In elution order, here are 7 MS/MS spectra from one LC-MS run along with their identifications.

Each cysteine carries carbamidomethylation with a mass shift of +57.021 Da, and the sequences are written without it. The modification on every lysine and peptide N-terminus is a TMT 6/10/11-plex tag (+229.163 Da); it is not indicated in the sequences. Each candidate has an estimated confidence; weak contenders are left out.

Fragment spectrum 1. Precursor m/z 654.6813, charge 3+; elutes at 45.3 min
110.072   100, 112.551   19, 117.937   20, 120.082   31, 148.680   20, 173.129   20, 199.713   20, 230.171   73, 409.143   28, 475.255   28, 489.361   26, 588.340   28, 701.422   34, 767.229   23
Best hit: NMLICTHMQDLK
Estimated confidence: 0.90
Modifications: only the fixed ones | Error: -4.2 ppm | Protein's organism: Danio rerio
Annotated peaks:
ion	m/z
H immonium	110.072
tag ion	230.171
b2	475.255
y2	489.361
b3	588.340
b4	701.422

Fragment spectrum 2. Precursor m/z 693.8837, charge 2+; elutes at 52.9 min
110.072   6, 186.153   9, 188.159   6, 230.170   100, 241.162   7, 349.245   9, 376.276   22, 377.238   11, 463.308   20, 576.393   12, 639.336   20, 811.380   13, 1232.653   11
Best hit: FFDGDLSK
Estimated confidence: 0.99
Modifications: only the fixed ones | Error: -4.9 ppm | Protein's organism: Danio rerio
Annotated peaks:
ion	m/z
tag ion	230.170
a1	349.245
y1	376.276
b1	377.238
y2	463.308
y3	576.393
b3	639.336
b5	811.380

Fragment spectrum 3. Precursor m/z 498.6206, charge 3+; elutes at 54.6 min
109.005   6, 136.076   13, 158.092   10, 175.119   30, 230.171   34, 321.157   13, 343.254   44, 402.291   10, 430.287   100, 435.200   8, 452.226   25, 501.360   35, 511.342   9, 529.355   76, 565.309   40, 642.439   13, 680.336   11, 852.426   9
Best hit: LSVIATDINYR
Estimated confidence: 0.99
Modifications: only the fixed ones | Error: -3.5 ppm | Protein's organism: Danio rerio
Annotated peaks:
ion	m/z
Y immonium	136.076
y1-17	158.092
y1	175.119
tag ion	230.171
y2-17	321.157
b1	343.254
a2	402.291
b2	430.287
y3-17	435.200
y3	452.226
a3	501.360
b3-18	511.342
b3	529.355
y4	565.309
b4	642.439
y5	680.336
y7	852.426

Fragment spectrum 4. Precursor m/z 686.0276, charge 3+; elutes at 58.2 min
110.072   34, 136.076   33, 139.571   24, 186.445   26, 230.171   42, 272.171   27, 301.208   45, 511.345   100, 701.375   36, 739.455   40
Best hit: APLIDNPNYQGVWSPR
Estimated confidence: 0.90
Modifications: only the fixed ones | Error: -6.4 ppm | Protein's organism: Danio rerio
Annotated peaks:
ion	m/z
Y immonium	136.076
tag ion	230.171
y2	272.171
b1	301.208
b3	511.345
y6	701.375
b5	739.455

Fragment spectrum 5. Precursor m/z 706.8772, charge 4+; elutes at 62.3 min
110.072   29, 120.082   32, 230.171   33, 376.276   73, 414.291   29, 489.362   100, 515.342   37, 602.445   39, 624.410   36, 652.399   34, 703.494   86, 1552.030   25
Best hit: AITHPYYNSQNFNNDITLLK
Estimated confidence: 0.90
Modifications: only the fixed ones | Error: -5.8 ppm | Protein's organism: Danio rerio
Annotated peaks:
ion	m/z
H immonium	110.072
F immonium	120.082
tag ion	230.171
y1	376.276
b2	414.291
y2	489.362
b3	515.342
y3	602.445
b4	652.399
y4	703.494

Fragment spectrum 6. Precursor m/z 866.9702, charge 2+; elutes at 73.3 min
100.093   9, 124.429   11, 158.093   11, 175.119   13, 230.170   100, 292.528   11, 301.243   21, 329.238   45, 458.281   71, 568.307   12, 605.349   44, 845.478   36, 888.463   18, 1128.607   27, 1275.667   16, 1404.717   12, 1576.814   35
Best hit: VEFPADQLSALTGR
Estimated confidence: 0.90
Modifications: only the fixed ones | Error: -5.8 ppm | Protein's organism: Danio rerio
Annotated peaks:
ion	m/z
y1-17	158.093
y1	175.119
tag ion	230.170
a1	301.243
b1	329.238
b2	458.281
b3	605.349
y8	845.478
b6	888.463
y11	1128.607
y12	1275.667
y13	1404.717

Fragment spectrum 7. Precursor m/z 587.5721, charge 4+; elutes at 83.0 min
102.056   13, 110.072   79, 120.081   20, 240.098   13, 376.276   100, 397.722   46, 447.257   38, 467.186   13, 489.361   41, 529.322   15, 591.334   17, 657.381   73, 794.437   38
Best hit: ALDQHVMTSFEEQLIK
Estimated confidence: 0.90
Modifications: only the fixed ones | Error: -2.8 ppm | Protein's organism: Danio rerio
Annotated peaks:
ion	m/z
E immonium	102.056
H immonium	110.072
F immonium	120.081
y1	376.276
b5(2+)	397.722
b6(2+)	447.257
y2	489.361
b3	529.322
b4	657.381
b5	794.437

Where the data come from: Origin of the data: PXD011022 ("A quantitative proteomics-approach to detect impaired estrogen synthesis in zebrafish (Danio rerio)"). Species sampled: Danio rerio. The sample: material: testis; time: 21 days exposure. The proteins underwent trypsin digestion. The mass spectrometer used for acquisition was Q Exactive.